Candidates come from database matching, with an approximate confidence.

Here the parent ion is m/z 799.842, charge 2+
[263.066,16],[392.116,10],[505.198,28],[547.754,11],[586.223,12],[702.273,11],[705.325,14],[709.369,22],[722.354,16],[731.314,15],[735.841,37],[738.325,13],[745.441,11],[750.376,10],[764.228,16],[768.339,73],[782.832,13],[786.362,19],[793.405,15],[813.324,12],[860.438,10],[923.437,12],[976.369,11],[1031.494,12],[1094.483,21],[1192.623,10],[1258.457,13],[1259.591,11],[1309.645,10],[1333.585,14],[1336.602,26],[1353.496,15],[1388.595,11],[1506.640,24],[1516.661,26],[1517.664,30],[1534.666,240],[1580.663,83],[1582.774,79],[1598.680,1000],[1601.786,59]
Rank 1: M(+15.99)DEIGNHYTEM(+15.99)VK
Probability: 0.90
Modifications: oxidation on M1 and oxidation on M11
Intensity explained: 12%
Bonds covered: 7 of 12
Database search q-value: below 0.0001
Source protein: Protein POF1B (POF1B, Q8WVV4)
Taxon: Homo sapiens
Stretches of unproven order: M1-D2, G5-N6, T9-M11, V12-K13
Assignments:
| m/z | ion |
|---|---|
| 768.339 | y6-H2O |
| 505.198 | b4 |
| 1336.602 | y11 |
| 1094.483 | y9 |
| 786.362 | y6 |
| 263.066 | b2 |
| 1353.496 | b11 |
| 813.324 | b7 |
| 923.437 | y7 |
| 547.754 | y9 2+ |
| 976.369 | b8 |
| 392.116 | b3 |

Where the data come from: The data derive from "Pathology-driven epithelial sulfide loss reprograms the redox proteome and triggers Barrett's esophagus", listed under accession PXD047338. Sample from Homo sapiens. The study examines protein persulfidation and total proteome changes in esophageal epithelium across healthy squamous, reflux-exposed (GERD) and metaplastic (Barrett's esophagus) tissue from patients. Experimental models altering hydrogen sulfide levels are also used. Sample details: material: esophageal biopsy. The protease used was trypsin. Data acquired on timsTOF Pro 2.